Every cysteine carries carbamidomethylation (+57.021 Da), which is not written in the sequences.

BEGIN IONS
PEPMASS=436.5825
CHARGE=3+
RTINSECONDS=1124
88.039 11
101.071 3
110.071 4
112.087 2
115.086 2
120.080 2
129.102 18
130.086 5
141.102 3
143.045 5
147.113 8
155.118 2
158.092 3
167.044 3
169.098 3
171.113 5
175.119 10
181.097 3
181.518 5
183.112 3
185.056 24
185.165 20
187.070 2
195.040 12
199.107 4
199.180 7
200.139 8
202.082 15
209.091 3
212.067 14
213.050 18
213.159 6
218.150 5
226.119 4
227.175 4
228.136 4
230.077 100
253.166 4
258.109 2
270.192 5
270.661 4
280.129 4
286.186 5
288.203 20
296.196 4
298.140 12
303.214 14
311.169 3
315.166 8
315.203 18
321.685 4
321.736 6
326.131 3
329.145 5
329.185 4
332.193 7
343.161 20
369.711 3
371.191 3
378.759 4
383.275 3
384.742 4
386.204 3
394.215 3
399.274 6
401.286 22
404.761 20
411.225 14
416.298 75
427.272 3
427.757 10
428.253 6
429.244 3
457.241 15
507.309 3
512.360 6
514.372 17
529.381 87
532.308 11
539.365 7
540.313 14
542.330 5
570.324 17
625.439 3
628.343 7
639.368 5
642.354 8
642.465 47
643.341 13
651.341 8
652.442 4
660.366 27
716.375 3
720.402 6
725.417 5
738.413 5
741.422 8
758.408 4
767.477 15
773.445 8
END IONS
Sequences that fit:
  KAEGALPTPQPAK (prob. 0.90)
PTMs: none | Calculated mass: 1306.7245 Da | Precursor error: +0.9 ppm | Explained intensity: 14% | Bonds covered: 9 of 12 | Source protein: RNA recognition motif-containing protein (TGME49_309800, A0A125YM05) | Protein positions: 275-287 | Order taken from the database: K1-A2, P7-T8, P9-Q10
Peak assignments:
- 101.071: imm. Q
- 129.102: y1-H2O
- 130.086: y1-NH3
- 147.113: y1
- 183.112: b2-NH3
- 200.139: b2
- 218.150: y2
- 270.661: y5^2
- 311.169: b3-H2O
- 315.203: y3
- 329.185: b3
- 369.711: y7^2
- 386.204: b4
- 429.244: a5
- 457.241: b5
- 540.313: y5
- 542.330: a6
- 570.324: b6
- 720.402: y7-H2O
- 738.413: y7
Looks chimeric with: VLQSLNAK, 2+, precursor 436.76. Ions: b2 213.159, y3 332.193, b4 428.253, y5 532.308, y6 660.366

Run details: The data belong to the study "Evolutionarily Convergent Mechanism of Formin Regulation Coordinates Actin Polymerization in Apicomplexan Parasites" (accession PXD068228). organism=Toxoplasma gondii ME49. Recorded for this sample: strain: ME49; extract: in-gel tryptic digest. Enzyme: trypsin. These spectra were measured on Orbitrap Eclipse.